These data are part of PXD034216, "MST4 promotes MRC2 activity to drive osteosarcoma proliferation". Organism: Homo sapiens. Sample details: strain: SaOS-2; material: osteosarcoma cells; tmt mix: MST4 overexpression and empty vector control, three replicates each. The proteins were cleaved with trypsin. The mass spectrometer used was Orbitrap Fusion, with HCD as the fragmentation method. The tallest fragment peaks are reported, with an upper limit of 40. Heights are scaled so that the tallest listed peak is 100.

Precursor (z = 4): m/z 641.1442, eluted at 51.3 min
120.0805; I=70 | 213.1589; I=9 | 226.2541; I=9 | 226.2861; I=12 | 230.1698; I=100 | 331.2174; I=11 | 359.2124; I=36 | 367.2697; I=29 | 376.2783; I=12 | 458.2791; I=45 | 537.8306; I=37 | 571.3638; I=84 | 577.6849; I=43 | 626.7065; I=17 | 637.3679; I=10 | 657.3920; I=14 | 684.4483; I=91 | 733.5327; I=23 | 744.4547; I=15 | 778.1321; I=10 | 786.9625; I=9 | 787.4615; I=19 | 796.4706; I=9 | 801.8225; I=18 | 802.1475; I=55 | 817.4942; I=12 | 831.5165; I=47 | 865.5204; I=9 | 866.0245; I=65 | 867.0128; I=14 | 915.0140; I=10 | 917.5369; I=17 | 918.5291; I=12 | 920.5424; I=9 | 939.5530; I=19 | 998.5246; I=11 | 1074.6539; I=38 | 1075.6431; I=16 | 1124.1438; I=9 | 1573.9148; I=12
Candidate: [TMT6plex]-EVLLFPAMK[TMT6plex]PEDK[TMT6plex]K[TMT6plex] (0.99)
Modified residues: a TMT 6/10/11-plex tag on the N-terminus, a TMT 6/10/11-plex tag on K9, a TMT 6/10/11-plex tag on K13 and a TMT 6/10/11-plex tag on K14
Elemental formula: C108[13C]16H205N21[15N]4O29S
Calculated monoisotopic mass: 2560.5474 Da
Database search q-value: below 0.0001
Protein match: Lysine--tRNA ligase (KARS1, Q15046)
Protein positions: 566-579
Taxon: Homo sapiens
Observed mass: 2560.548 Da
Order taken from the database: A7-K9, P10-D12
Fragment annotation:
120.0805; I=70 imm F | 213.1589; I=9 internal VL | 226.2541; I=9 ? | 226.2861; I=12 ? | 230.1698; I=100 cleaved tag | 331.2174; I=11 a1 | 359.2124; I=36 b1 | 367.2697; I=29 y2^2 | 376.2783; I=12 y1 | 458.2791; I=45 b2 | 537.8306; I=37 y5^2 | 571.3638; I=84 b3 | 577.6849; I=43 y9^3 | 626.7065; I=17 y10^3 | 637.3679; I=10 ? | 657.3920; I=14 internal PAMK[TMT6plex] | 684.4483; I=91 b4 | 733.5327; I=23 y2 | 744.4547; I=15 b9^2 | 778.1321; I=10 ? | 786.9625; I=9 ? | 787.4615; I=19 ? | 796.4706; I=9 ? | 801.8225; I=18 ? | 802.1475; I=55 ? | 817.4942; I=12 y8^2 | 831.5165; I=47 b5 | 865.5204; I=9 ? | 866.0245; I=65 y9^2 | 867.0128; I=14 ? | 915.0140; I=10 b12^2 | 917.5369; I=17 ? | 918.5291; I=12 ? | 920.5424; I=9 ? | 939.5530; I=19 y10^2 | 998.5246; I=11 ? | 1074.6539; I=38 y5 | 1075.6431; I=16 ? | 1124.1438; I=9 ? | 1573.9148; I=12 ?